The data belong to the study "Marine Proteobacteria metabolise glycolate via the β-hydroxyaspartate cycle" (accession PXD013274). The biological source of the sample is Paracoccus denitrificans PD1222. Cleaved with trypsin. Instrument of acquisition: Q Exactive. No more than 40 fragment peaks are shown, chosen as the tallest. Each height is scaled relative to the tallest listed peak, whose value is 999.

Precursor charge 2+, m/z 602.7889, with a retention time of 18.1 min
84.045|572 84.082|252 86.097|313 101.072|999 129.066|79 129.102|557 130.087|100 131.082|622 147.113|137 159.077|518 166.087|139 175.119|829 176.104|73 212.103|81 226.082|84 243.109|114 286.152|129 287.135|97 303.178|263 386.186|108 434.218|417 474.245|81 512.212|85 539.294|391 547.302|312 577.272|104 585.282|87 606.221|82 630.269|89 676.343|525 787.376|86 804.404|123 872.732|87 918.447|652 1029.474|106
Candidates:
* SAQNQELMQR | 99%
Mods: none | Elemental formula: C47H81N17O18S | Precursor error: -2.8 ppm | Matched intensity: 73% | Bonds covered: 8 of 9 | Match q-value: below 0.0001 | Protein match: DUF3422 domain-containing protein (Pden_4042, A1B9B4) | Position in protein: 353-362 | Taxon: Paracoccus denitrificans | Neutral mass: 1203.563 Da
Peak assignments: E-H2O immonium 84.045; L/I immonium 86.097; Q immonium 101.072; a2 131.082; b2 159.077; y1 175.119; QN internal 243.109; y2-NH3 286.152; b3 287.135; y2 303.178; y3 434.218; b5-NH3 512.212; y4 547.302; y5 676.343; y6-NH3 787.376; y6 804.404; y7 918.447; y8-NH3 1029.474